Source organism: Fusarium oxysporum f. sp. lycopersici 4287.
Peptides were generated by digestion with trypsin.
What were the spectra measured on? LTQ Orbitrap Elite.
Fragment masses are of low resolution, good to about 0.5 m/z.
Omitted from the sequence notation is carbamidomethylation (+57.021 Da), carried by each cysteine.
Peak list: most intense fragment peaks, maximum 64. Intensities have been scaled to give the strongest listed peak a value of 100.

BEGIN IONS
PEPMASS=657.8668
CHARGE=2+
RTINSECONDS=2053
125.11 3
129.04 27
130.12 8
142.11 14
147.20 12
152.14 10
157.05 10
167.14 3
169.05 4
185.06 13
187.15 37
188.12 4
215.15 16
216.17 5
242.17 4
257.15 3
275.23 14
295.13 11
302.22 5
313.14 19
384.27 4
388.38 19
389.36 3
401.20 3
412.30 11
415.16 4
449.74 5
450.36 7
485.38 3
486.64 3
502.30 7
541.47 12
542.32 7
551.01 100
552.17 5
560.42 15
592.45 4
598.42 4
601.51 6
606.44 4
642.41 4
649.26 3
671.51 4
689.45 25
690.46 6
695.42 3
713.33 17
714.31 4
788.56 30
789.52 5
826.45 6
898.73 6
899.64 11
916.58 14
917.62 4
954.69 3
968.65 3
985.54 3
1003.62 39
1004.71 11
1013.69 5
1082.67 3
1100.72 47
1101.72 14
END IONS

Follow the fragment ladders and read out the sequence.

The 2+ precursor ion, m/z 657.8668, has neutral mass 1313.719 Da.

y series read C-terminus first; origin at water plus a proton (19.018):
y1 147.20: +128.18 = K/Q
y2 275.23: +128.03 = K/Q
y3 388.38: +113.15 = L/I
y5 560.42: +172.04 = a mass that would fit A + T, or D + G
y6 689.45: +129.03 = E
y7 788.56: +99.11 = V
y8 916.58: +128.02 = K/Q
y9 1003.62: +87.04 = S
y10 1100.72: +97.10 = P
Last y ion to whole peptide (MH+): 214.01 = a mass that would fit D + V, or L/I + T

Sequence with mass gaps: [214.01 Da]PS(K/Q)VE[172.04 Da]L(K/Q)(K/Q). L stands for leucine or isoleucine, which have the same mass.

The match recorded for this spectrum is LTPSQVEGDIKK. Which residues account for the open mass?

Gap 214.01 -> LT (214.132)
Gap 172.04 -> GD (172.048)
The peptide's calculated mass is 1313.719 Da.

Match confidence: high, 99%
Marked peaks:
147.20	y1
187.15	a2
215.15	b2
275.23	y2
388.38	y3
389.36	y3 13C
485.38	y4-H2O
502.30	y9²⁺
551.01	y10²⁺
560.42	y5
598.42	a6
601.51	y11²⁺
671.51	y6-H2O
689.45	y6
690.46	y6 13C
788.56	y7
789.52	y7 13C
916.58	y8
917.62	y8 13C
985.54	y9-H2O
1003.62	y9
1004.71	y9 13C
1082.67	y10-H2O
1100.72	y10
1101.72	y10 13C